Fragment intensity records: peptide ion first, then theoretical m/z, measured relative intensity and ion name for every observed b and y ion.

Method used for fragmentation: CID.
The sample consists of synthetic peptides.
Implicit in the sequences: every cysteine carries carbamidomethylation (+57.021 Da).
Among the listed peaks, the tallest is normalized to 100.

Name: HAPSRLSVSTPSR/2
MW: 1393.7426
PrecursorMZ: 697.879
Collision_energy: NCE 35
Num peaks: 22
209.10 43 b2
359.20 19 y3
460.25 10 y4
501.79 10 y9^2+
518.78 5 b10^2+
545.30 10 y10^2+
547.28 19 y5
549.29 24 b5
567.31 5 b11^2+
593.83 100 y11^2+
610.82 10 b12^2+
629.35 33 y12^2+
646.35 19 y6
662.37 19 b6
733.38 24 y7
846.47 48 y8
848.47 24 b8
935.51 5 b9
1036.55 14 b10
1133.61 5 b11
1186.65 14 y11
1220.64 24 b12

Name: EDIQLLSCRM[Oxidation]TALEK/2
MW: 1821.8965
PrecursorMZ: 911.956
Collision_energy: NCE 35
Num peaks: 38
276.16 3 y2
358.16 3 b3
389.24 11 y3
432.73 1 y7^2+
460.28 6 y4
486.22 10 b4
512.75 2 y8^2+
556.27 3 y9^2+
558.28 5 b9^2+
561.32 16 y5
599.30 20 b5
612.81 6 y10^2+
631.80 2 b10^2+
669.35 10 y11^2+
682.32 8 b11^2+
708.36 12 y6
712.39 18 b6
717.84 12 b12^2+
733.38 9 y12^2+
774.38 7 b13^2+
789.92 100 y13^2+
799.42 6 b7
838.90 8 b14^2+
847.43 58 y14^2+
864.46 7 y7
959.45 3 b8
1024.49 10 y8
1111.52 23 y9
1115.55 3 b9
1224.61 14 y10
1262.59 6 b10
1337.69 9 y11
1363.63 7 b11
1434.67 14 b12
1465.75 2 y12
1547.76 15 b13
1578.83 1 y13
1676.80 11 b14

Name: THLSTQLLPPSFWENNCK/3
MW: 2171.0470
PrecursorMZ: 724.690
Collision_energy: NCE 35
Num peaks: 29
391.21 6 b7^2+
425.68 2 y6^2+
439.23 2 b4
447.76 13 b8^2+
496.28 3 b9^2+
499.21 2 y7^2+
535.23 2 y4
540.28 1 b5
544.81 1 b10^2+
588.32 2 b11^2+
591.26 2 y9^2+
639.78 100 y10^2+
661.86 5 b12^2+
664.27 3 y5
668.34 6 b6
696.32 13 y11^2+
754.90 2 b13^2+
781.42 14 b7
819.42 2 b14^2+
850.35 5 y6
867.42 2 y14^2+
876.44 3 b15^2+
894.50 79 b8
910.94 2 y15^2+
933.46 1 b16^2+
997.42 1 y7
1013.48 2 b17^2+
1181.50 4 y9
1278.56 19 y10

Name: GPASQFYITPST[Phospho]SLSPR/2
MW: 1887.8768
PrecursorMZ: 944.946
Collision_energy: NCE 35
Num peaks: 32
272.17 5 y2
313.15 2 b4
359.20 14 y3
441.21 7 b5
462.71 3 y8^2+
472.29 9 y4
513.24 4 y9^2+
559.32 15 y5
569.78 9 y10^2+
588.28 7 b6
651.31 3 y11^2+
724.84 7 y12^2+
740.33 9 y6
751.34 14 b7
788.87 3 y13^2+
827.37 16 y7
832.39 6 y14^2+
864.43 52 b8
867.91 3 y15^2+
916.43 13 y16^2+
924.42 92 y8
965.47 28 b9
1025.47 100 y9
1062.53 2 b10
1138.55 30 y10
1149.56 3 b11
1301.61 27 y11
1417.60 1 b13
1448.68 15 y12
1530.69 3 b14
1617.72 3 b15
1714.77 1 b16

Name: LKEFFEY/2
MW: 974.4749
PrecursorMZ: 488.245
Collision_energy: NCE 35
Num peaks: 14
182.08 48 y1
242.19 18 b2
311.12 8 y2
333.19 1 b5^2+
371.23 7 b3
397.71 15 b6^2+
431.70 2 y6^2+
458.19 21 y3
518.30 23 b4
605.26 5 y4
665.37 26 b5
734.30 28 y5
794.41 100 b6
862.40 7 y6

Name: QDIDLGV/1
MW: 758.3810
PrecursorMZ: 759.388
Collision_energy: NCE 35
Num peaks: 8
244.09 6 b2
288.19 3 y3
357.18 23 b3
403.22 4 y4
472.20 63 b4
516.30 8 y5
585.29 100 b5
642.31 48 b6

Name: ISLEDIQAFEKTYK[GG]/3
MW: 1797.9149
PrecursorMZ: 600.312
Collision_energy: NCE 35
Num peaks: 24
201.12 8 b2
261.16 2 y1
327.18 1 y4^2+
443.25 3 b4
465.24 7 y6^2+
500.76 4 y7^2+
525.27 1 y3
558.28 7 b5
564.79 4 y8^2+
621.33 7 y9^2+
637.83 1 b11^2+
653.36 8 y4
671.36 3 b6
678.84 12 y10^2+
688.36 2 b12^2+
743.36 20 y11^2+
769.89 2 b13^2+
782.40 9 y5
799.42 100 b7
843.42 74 y13^2+
870.46 4 b8
929.47 8 y6
1000.51 6 y7
1128.57 2 y8

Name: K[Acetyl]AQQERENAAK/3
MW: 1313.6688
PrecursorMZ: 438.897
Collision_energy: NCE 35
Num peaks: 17
147.11 5 y1
218.15 4 y2
242.15 11 b2
344.69 6 y6^2+
370.21 7 b3
403.23 4 y4
409.21 3 y7^2+
456.73 5 b7^2+
473.24 15 y8^2+
498.27 5 b4
513.75 11 b8^2+
537.27 100 y9^2+
549.27 30 b9^2+
572.79 65 y10^2+
584.79 10 b10^2+
627.31 4 b5
688.37 1 y6

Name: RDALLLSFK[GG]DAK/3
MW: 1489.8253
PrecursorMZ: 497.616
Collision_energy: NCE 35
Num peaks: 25
147.11 2 y1
218.15 40 y2
285.17 3 b5^2+
288.16 1 y4^2+
333.18 14 y3
341.72 7 b6^2+
343.17 1 b3
361.70 11 y5^2+
385.23 12 b7^2+
405.21 33 y6^2+
456.26 26 b4
458.77 1 b8^2+
461.75 29 y7^2+
518.30 3 y8^2+
569.34 100 b5
575.31 32 y4
579.84 10 b9^2+
637.35 63 b10^2+
672.87 10 b11^2+
682.42 54 b6
722.38 30 y5
769.46 14 b7
809.42 52 y6
916.53 6 b8
922.50 6 y7

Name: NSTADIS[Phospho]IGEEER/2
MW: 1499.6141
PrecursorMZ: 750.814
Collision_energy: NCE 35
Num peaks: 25
303.13 3 b3
304.16 9 y2
374.17 6 b4
433.20 14 y3
450.18 2 y7^2+
489.19 15 b5
506.72 4 y8^2+
562.25 26 y4
564.23 2 y9^2+
599.75 3 y10^2+
602.28 30 b6
619.27 82 y5
650.28 20 y11^2+
693.79 42 y12^2+
732.35 71 y6
882.36 4 b8
899.35 100 y7
939.38 1 b9
1012.43 20 y8
1068.42 1 b10
1127.46 25 y9
1197.47 2 b11
1198.50 16 y10
1299.55 6 y11
1326.51 3 b12

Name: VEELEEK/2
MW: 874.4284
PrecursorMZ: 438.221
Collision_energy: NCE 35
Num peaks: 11
147.11 4 y1
229.12 37 b2
276.16 11 y2
358.16 9 b3
405.20 9 y3
471.24 4 b4
518.28 15 y4
600.29 7 b5
647.32 100 y5
729.33 4 b6
776.37 22 y6

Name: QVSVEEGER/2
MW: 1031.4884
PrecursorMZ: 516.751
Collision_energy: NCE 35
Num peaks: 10
175.12 6 y1
228.13 11 b2
315.17 17 b3
361.18 33 y3
403.19 22 y7^2+
490.23 39 y4
619.27 100 y5
718.34 17 y6
805.37 50 y7
904.44 11 y8